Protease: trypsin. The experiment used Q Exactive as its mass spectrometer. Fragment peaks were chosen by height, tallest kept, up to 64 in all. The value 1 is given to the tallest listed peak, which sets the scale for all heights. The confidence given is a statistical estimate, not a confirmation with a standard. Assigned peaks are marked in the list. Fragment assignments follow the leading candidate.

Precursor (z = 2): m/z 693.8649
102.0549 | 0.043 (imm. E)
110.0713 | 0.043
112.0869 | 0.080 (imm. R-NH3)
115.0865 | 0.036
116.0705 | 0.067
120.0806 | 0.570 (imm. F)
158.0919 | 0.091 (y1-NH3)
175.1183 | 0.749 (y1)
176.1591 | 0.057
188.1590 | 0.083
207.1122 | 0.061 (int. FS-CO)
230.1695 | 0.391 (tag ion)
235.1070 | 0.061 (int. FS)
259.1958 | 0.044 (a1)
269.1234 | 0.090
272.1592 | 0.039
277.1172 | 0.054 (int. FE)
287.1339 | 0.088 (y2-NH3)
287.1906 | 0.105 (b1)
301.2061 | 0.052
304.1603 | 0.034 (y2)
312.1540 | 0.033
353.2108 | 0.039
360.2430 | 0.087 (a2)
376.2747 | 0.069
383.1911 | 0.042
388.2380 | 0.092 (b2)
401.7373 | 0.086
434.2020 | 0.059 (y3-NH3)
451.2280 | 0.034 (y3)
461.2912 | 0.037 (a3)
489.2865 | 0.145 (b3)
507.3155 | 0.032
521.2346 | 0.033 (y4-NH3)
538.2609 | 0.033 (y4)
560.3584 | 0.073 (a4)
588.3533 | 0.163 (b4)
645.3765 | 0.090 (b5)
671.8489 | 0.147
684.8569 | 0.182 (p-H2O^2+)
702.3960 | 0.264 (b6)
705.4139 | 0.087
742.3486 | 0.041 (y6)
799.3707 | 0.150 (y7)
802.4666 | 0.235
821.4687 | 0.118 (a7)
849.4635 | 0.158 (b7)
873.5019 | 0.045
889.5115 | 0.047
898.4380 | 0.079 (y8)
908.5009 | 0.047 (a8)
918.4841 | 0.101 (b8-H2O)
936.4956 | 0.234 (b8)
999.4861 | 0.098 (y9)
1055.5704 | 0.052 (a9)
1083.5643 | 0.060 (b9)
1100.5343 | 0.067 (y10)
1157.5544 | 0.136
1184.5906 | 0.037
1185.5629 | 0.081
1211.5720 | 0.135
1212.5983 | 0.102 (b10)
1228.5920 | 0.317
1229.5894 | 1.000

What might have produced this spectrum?
1. (+229.16)-GTTVGGFSFER (99%)

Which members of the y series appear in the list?
y1, y2, y3, y4, y6, y7, y8, y9 and y10.

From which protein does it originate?
Hemicentin-1-like von Willebrand factor A domain-containing protein (NEMVEDRAFT_v1g242345, A7S2A9), residues 568 to 578.